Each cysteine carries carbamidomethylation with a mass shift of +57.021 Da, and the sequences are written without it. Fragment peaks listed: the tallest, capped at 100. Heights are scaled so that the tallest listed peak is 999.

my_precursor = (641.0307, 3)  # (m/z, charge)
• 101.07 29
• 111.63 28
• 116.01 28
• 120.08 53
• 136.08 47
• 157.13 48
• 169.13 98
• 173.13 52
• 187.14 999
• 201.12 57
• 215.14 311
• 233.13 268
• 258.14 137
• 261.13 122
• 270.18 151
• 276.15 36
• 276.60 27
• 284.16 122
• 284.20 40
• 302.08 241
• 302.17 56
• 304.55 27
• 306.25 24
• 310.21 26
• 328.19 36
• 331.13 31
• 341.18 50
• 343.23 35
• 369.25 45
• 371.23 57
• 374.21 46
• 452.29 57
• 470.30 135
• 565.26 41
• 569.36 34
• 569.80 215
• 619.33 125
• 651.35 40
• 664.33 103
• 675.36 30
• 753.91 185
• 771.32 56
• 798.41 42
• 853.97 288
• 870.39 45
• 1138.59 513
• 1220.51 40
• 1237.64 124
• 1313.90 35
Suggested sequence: TLSLGLVVPDKFYELAR (good)
Mods: none
Formula: C90H145N21O25
Calculated monoisotopic mass: 1920.0720 Da
Precursor error: -0.9 ppm
Matched intensity: 68%
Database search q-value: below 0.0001
Species: Liquorilactobacillus hordei
Precursor neutral mass: 1920.070 Da
Stretches of unproven order: T1-L2, G5-V7, P9-K11, Y13-R17
Fragment annotation:
imm F 120.08
imm Y 136.08
internal LS-CO 173.13
a2 187.14
internal LS 201.12
b2 215.14
internal SLG 258.14
internal GLV 270.18
b3-H2O 284.16
internal LGL 284.20
b3 302.17
internal PDK 341.18
internal GLVV 369.25
internal LSLG 371.23
y9²⁺ 569.80
y10²⁺ 619.33
y5 651.35
y13²⁺ 753.91
y6 798.41
y15²⁺ 853.97
y9 1138.59
y10 1237.64

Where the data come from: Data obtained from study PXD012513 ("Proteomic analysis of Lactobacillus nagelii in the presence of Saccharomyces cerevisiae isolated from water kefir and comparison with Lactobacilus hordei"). The sample: organism: Liquorilactobacillus hordei; strain: TMW 1.1822; material: whole culture cells; treatment: none (single culture); time: 10 hour; medium: water kefir medium. The protein sample was treated with trypsin for digestion. Acquisition: HCD on Q Exactive HF.